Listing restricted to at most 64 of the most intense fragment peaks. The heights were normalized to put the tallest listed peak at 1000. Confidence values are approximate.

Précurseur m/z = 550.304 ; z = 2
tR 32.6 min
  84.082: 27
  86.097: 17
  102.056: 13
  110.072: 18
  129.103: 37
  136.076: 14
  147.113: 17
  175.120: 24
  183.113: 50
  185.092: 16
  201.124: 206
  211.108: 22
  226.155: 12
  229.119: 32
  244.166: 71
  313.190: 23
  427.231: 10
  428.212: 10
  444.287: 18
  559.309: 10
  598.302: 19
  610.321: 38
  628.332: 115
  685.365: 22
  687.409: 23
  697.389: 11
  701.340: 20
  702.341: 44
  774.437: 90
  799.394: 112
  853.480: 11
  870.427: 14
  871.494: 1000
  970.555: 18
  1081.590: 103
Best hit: EVPSKDSLPK (almost certain, 99%)
Calculated monoisotopic mass: 1098.5921 Da
Intensity explained: 78%
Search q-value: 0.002
Observed mass: 1098.593 Da
Order not shown by the fragments: S7-L8
Ions assigned:
ion	m/z
immonium K-17	84.082
immonium L/I	86.097
a1	102.056
y1-18	129.103
y1	147.113
internal PS	185.092
a2	201.124
b2-18	211.108
y2-18	226.155
b2	229.119
y2	244.166
internal PSK	313.190
internal PSKD	428.212
y4	444.287
y5	559.309
internal PSKDSL	628.332
y6	687.409
y7	774.437
y8-18	853.480
y8	871.494
y9	970.555

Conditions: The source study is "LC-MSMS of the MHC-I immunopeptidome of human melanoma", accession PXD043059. Sample from Homo sapiens. Sample conditions: extract: MHC class I immunoprecipitated peptides. Digestion protocol: none (no protease). The mass spectrometer used for acquisition was orbitrap.